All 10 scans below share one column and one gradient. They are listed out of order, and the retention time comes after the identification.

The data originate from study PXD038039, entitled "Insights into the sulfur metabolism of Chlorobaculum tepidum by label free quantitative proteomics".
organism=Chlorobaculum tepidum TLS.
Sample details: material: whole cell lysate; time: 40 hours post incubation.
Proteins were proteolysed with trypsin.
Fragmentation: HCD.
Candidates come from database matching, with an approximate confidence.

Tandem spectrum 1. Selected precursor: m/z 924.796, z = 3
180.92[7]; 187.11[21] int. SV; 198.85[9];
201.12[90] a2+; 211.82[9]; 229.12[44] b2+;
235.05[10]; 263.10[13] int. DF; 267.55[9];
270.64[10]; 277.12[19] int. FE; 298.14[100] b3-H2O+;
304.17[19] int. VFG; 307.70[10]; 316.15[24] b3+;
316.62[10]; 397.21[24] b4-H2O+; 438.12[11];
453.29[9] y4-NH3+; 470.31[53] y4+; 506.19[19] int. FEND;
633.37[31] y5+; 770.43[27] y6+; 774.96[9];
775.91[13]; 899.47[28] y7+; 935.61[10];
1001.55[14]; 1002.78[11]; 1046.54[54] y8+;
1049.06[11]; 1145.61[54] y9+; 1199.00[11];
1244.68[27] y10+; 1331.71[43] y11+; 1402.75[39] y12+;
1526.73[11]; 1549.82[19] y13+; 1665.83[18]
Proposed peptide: DISVFGVFENDFASVVFEHYPVVR (very high)
Elution time: 193.8 minutes

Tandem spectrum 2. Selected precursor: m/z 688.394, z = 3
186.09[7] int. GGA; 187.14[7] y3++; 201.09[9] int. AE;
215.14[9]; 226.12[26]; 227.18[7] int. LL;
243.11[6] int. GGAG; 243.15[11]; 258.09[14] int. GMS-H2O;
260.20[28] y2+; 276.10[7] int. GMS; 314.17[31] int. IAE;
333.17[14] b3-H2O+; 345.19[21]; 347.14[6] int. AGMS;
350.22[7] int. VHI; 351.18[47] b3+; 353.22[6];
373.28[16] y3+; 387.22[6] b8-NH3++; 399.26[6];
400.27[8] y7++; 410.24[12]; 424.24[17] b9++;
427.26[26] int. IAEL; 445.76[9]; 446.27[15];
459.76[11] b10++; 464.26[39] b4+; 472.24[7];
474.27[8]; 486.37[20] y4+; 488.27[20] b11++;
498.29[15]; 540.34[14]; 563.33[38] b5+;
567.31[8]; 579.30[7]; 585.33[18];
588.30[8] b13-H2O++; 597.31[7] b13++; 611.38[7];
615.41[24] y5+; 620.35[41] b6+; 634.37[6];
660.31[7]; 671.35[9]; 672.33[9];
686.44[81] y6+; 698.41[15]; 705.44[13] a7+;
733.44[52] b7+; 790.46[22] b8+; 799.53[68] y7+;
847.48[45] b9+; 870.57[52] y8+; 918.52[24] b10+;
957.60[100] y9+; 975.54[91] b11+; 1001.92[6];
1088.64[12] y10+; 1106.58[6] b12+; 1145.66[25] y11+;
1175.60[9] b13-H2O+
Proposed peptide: NVHIVGIGGAGMSAIAELLLK (very high)
Elution time: 190.0 minutes

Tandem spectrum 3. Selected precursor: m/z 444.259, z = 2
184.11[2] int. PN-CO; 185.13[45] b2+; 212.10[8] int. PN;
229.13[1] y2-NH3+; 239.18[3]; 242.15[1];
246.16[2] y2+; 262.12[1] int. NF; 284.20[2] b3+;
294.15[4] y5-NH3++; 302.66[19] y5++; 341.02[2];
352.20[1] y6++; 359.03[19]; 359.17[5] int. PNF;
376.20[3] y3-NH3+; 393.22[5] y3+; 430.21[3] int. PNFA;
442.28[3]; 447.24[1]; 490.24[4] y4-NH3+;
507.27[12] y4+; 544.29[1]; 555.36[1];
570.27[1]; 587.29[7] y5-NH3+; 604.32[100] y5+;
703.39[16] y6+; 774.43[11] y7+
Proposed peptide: LAVPNFAR (very high)
Elution time: 100.2 minutes

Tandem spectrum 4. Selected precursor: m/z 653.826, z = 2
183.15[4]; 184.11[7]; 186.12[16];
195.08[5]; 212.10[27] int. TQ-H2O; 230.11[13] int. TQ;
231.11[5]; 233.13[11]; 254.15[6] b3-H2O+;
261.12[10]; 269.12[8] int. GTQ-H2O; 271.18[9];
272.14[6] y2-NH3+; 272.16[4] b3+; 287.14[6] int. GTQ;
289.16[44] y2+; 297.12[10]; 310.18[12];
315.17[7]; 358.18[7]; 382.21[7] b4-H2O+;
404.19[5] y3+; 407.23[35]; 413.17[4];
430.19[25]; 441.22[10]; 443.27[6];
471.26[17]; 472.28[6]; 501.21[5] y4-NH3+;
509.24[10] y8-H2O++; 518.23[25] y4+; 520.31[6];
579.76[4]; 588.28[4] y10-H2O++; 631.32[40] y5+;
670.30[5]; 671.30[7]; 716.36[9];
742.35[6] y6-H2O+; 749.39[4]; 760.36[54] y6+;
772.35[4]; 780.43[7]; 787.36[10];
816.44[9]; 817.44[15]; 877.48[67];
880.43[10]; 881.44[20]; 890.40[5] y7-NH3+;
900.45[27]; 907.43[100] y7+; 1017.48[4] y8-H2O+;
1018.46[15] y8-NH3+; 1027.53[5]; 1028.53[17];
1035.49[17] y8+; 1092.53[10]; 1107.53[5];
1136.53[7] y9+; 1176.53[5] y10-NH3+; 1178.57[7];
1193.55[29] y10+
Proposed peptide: IGTQFEINDNR (very high)
Elution time: 80.9 minutes

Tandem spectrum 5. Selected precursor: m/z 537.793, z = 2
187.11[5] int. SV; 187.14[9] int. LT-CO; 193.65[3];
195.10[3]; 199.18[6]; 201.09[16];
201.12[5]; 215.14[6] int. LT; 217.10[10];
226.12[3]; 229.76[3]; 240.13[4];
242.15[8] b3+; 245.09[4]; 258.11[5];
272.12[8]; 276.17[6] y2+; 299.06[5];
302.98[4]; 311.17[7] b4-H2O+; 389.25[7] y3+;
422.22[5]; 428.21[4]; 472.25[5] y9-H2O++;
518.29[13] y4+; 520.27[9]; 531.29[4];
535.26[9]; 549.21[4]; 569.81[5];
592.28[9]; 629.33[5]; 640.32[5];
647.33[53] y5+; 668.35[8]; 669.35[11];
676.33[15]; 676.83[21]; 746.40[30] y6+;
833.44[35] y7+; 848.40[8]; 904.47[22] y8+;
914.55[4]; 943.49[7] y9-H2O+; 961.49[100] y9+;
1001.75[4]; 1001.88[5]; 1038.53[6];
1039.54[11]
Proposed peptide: IGASVEELTR (very high)
Elution time: 83.0 minutes

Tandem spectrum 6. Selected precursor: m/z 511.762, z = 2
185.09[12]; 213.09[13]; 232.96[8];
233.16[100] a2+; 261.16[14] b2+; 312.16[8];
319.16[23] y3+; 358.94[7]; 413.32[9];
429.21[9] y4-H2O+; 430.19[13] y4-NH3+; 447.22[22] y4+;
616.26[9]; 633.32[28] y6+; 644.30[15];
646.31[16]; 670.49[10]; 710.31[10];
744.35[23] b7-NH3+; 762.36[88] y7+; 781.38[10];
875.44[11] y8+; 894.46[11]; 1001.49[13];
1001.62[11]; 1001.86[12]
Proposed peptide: FIESVQGDK (very high)
Elution time: 56.6 minutes

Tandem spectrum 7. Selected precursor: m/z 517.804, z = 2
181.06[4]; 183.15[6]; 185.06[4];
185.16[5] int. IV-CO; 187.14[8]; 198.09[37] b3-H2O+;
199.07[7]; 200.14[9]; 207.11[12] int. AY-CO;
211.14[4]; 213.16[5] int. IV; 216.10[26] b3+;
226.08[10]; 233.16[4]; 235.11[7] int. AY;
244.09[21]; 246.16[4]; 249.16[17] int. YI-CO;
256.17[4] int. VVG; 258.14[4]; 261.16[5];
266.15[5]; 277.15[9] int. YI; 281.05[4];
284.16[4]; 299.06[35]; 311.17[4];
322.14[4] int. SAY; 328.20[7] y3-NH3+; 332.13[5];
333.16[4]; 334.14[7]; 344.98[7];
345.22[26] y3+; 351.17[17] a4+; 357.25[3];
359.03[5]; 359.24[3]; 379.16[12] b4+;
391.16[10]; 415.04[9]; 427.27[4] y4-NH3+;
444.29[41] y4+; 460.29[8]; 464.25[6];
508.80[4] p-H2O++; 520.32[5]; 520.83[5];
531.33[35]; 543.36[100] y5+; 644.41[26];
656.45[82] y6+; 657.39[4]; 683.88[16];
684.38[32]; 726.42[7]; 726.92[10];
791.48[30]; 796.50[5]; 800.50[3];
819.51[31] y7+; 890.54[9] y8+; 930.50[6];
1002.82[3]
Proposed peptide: GSAYIVVGLR (very high)
Looks chimeric with: NEFLATIAR, charge 2, m/z 517.78; its peaks: b2+ 244.09, y2+ 246.16, y3+ 359.24, b3+ 391.16, y4+ 460.29, y5+ 531.33, y6+ 644.41, y7+ 791.48
Elution time: 107.5 minutes

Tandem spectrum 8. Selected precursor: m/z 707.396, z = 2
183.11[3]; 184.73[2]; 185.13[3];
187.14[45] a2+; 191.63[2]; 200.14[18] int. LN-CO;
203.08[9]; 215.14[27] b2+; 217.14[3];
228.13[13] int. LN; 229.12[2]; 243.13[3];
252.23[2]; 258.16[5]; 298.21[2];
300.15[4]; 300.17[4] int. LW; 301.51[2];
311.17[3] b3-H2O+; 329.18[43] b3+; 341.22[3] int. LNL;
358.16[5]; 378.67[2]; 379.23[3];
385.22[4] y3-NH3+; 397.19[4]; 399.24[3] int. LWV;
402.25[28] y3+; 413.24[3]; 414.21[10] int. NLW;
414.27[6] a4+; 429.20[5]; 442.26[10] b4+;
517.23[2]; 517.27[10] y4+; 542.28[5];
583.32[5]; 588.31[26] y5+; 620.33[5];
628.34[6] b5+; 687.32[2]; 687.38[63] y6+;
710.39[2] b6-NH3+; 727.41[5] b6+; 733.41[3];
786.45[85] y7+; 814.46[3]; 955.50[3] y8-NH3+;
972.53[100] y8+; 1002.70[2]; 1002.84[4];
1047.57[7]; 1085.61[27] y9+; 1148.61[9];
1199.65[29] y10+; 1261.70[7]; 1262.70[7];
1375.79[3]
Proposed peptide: TLNLWVVADNLR (very high)
Elution time: 165.8 minutes

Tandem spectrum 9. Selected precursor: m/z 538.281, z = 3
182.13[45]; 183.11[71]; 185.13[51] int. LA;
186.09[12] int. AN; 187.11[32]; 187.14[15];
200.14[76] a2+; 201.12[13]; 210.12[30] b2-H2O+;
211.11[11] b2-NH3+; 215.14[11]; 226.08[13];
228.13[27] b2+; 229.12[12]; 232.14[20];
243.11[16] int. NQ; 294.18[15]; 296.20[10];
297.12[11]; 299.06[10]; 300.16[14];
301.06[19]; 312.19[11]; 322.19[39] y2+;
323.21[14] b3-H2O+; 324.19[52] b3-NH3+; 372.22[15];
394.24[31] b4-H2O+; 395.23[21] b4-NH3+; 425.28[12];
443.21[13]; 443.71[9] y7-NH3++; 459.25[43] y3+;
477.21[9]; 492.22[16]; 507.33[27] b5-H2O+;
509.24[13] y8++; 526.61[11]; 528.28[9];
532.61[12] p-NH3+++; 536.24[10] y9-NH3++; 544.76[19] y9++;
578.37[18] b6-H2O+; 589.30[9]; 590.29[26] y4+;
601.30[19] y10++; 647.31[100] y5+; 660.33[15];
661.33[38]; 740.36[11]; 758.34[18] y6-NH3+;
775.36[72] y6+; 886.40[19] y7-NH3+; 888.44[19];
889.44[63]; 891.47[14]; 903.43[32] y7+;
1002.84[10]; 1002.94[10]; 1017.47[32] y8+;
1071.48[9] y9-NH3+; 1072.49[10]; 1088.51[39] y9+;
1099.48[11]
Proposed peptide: QVLALANQQGMHFR (high)
Elution time: 107.9 minutes

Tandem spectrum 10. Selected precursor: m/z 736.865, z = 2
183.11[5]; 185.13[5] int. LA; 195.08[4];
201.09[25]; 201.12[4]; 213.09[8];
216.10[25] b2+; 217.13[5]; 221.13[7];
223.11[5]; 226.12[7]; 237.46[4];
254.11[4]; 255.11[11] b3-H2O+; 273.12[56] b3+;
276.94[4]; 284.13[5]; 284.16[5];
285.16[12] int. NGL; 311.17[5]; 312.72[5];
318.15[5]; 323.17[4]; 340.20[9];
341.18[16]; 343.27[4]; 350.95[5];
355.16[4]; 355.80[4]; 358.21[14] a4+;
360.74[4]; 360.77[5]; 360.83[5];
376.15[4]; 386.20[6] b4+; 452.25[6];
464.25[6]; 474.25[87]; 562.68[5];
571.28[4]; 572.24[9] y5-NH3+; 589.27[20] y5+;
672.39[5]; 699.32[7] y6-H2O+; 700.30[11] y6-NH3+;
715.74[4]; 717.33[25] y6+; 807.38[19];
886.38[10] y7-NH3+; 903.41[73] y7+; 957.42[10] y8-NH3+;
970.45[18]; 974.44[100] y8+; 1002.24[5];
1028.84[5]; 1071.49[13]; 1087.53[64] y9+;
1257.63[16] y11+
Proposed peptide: TNGLLAWQNGNER (very high)
Looks chimeric with: EAAETYAFDPAMR, charge 2, m/z 736.33; its peaks: b2+ 201.09, y4+ 474.25, y7+ 807.38, y8+ 970.45, y9+ 1071.49
Elution time: 98.1 minutes